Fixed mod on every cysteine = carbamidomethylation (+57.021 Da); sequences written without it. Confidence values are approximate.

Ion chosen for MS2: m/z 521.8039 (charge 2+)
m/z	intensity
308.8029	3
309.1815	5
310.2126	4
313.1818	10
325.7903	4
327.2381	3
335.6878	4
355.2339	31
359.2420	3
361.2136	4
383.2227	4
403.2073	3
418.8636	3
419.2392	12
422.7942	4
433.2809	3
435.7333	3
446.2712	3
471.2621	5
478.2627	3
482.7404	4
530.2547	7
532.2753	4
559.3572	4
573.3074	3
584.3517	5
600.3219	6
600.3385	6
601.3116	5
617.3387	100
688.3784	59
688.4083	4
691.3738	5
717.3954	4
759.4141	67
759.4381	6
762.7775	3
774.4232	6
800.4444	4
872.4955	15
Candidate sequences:
1. AVIAAPTPFR 0.99
Elemental formula: C49H79N13O12; Calculated mass: 1041.5971 Da; Share of listed intensity explained: 67%; Bonds covered: 5 of 9; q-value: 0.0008; From protein: Exodeoxyribonuclease III (CCNA_02090, A0A0H3C856); Position in protein: 97-106; Peptide ends: one end was not made by the enzyme; Residues whose order the peaks leave open: A1-V2, P6-T7, P8-R10
Ion assignments: 419.2392 y3 +PFR, 617.3387 y5 +PT, 688.3784 y6 +A, 759.4141 y7 +A, 872.4955 y8 +I, 355.2339 b4, 335.6878 y6-H2O^2+, 327.2381 a4

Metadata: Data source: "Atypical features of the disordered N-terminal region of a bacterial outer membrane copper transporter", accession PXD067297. Organism(s): Caulobacter vibrioides NA1000. Sample details: strain: NA1000; medium: PYE. Protein cleavage by trypsin. The data come from timsTOF Pro.